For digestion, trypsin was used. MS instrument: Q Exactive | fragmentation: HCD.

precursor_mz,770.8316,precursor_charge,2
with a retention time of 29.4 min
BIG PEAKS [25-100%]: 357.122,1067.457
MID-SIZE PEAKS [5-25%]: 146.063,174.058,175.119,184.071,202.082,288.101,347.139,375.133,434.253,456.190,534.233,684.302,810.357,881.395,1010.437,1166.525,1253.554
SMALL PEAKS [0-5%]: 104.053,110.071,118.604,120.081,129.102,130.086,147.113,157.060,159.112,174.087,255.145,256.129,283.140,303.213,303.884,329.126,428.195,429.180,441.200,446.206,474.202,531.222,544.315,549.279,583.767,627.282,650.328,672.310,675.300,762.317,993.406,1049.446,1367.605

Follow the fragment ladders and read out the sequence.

The uncharged mass of the precursor at m/z 770.8316 (2+) is 1539.649 Da.

With water plus a proton (19.018) as the starting point, the y ladder from the C-terminus reads:
y1 175.119: +156.101 = R
y2 303.213: +128.094 = K
y3 434.253: +131.040 = M
y4 549.279: +115.026 = D
y5 650.328: +101.049 = T
y6 810.357: +160.029 = C(+57.02)
y7 881.395: +71.038 = A
y8 1010.437: +129.042 = E
y9 1067.457: +57.020 = G
y10 1166.525: +99.068 = V
y11 1253.554: +87.029 = S
y12 1367.605: +114.051 = N
From the last y ion to the intact peptide (MH+): 173.05 = M with the terminal +42.01

Starting from a proton (1.007), the b series reads from the N-terminus:
b1 174.058: +173.051 = M with the terminal +42.01
b2 288.101: +114.043 = N
b3 375.133: +87.032 = S
b4 474.202: +99.069 = V
b5 531.222: +57.020 = G

The assignment is [+42.0106]-MNSVGEAC[+57.0215]TDMKR, and calculation gives its mass as 1539.648 Da.

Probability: 99%
Identified fragments: 104.053 [M immonium] | 146.063 [a1] | 174.058 [b1] | 174.087 [internal-NS-28] | 175.119 [y1] | 184.071 [internal-NS-18] | 202.082 [internal-NS] | 288.101 [b2] | 303.213 [y2] | 347.139 [a3] | 357.122 [b3-18] | 375.133 [b3] | 434.253 [y3] | 441.200 [y7(2+)] | 446.206 [a4] | 456.190 [b4-18] | 474.202 [b4] | 531.222 [b5] | 534.233 [y9(2+)] | 549.279 [y4] | 583.767 [y10(2+)] | 627.282 [y11(2+)] | 650.328 [y5] | 675.300 [y12-18(2+)] | 684.302 [y12(2+)] | 762.317 [p-17(2+)] | 810.357 [y6] | 881.395 [y7] | 993.406 [y8-17] | 1010.437 [y8] | 1049.446 [y9-18] | 1067.457 [y9] | 1166.525 [y10] | 1253.554 [y11] | 1367.605 [y12]